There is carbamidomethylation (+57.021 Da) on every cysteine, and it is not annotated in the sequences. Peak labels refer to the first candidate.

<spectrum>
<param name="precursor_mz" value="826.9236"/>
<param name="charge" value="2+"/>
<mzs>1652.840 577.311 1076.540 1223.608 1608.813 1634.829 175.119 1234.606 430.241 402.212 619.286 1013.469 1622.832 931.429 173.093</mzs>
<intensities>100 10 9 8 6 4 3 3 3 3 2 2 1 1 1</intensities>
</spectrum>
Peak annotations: 175.119 -> y1, 577.311 -> y5, 1013.469 -> y9, 1223.608 -> y11, 173.093 -> b2, 430.241 -> b4, 1076.540 -> b10, 1234.606 -> b12, 402.212 -> y3-NH3, 1652.840 -> p
Possible identities:
* TATRPISSFDASPFR	good, 90%
Modified residues: none | Theoretical neutral mass: 1651.8318 Da | Precursor mass error: +0.5 ppm | Intensity explained: 90% | Bond coverage: 6 of 14 | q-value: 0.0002 | Protein match: Actinorhodin polyketide putative beta-ketoacyl synthase 1 (SRIMR7_02395, A0ABY3YSM3) | Order not fixed by the main ion series: T1-A2, T3-R4, P5-I6, S7-D10, A11-S12, P13-F14

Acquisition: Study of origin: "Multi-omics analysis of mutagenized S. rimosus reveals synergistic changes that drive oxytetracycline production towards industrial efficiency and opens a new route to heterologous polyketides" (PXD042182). The sample is from Streptomyces rimosus subsp. rimosus. Conditions of this sample: material: cells. Protease for the digest: trypsin. The peptides were measured on Q Exactive HF. The software merged each recognised isotope cluster into one peak at charge 1.